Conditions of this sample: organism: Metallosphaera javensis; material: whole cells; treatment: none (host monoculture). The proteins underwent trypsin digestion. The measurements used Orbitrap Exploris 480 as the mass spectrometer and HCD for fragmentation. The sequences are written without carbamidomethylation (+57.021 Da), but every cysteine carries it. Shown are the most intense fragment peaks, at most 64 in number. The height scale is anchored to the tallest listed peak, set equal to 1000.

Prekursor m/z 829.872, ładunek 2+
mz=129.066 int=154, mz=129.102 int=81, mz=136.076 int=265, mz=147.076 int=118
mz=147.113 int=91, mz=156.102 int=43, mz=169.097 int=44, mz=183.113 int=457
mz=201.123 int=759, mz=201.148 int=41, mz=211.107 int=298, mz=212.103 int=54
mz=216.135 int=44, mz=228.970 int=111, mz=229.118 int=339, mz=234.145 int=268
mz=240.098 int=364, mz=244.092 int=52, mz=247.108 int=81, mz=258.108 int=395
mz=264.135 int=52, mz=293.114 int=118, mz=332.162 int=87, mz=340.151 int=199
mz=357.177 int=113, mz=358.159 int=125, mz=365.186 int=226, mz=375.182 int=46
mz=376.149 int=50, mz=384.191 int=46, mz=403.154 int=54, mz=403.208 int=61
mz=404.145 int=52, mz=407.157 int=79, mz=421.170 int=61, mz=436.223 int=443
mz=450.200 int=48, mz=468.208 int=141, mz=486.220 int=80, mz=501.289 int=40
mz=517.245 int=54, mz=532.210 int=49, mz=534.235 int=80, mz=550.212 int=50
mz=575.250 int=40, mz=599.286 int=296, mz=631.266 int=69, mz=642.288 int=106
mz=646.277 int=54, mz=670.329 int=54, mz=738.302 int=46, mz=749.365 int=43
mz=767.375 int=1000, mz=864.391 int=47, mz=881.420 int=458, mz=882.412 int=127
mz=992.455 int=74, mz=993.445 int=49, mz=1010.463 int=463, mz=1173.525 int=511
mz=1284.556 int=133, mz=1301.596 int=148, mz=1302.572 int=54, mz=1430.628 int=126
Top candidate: EVEQYENPAYAMSK
How sure: 0.99
Chemical formula: C72H107N17O26S
Theoretical neutral mass: 1657.7294 Da
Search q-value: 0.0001
Precursor neutral mass: 1657.729 Da
Stretches of unproven order: E1-V2
Peak assignments: 129.102 y1-H2O | 136.076 imm(Y) | 147.113 y1 | 169.097 internal PA | 201.123 a2 | 211.107 b2-H2O | 212.103 internal NP | 216.135 y2-H2O | 229.118 b2 | 234.145 y2 | 240.098 internal EQ-H2O | 244.092 internal EN | 258.108 internal EQ | 293.114 internal YE | 332.162 internal PAY | 340.151 b3-H2O | 357.177 internal VEQ | 358.159 b3 | 365.186 y3 | 384.191 y7^2 | 407.157 internal YEN | 421.170 internal EQY | 436.223 y4 | 468.208 b4-H2O | 486.220 b4 | 534.235 internal PAYAM | 550.212 internal EQYE | 599.286 y5 | 642.288 y11-H2O^2 | 670.329 y6 | 749.365 y7-H2O | 767.375 y7 | 864.391 y8-NH3 | 881.420 y8 | 992.455 y9-H2O | 993.445 y9-NH3 | 1010.463 y9 | 1173.525 y10 | 1284.556 y11-NH3 | 1301.596 y11 | 1430.628 y12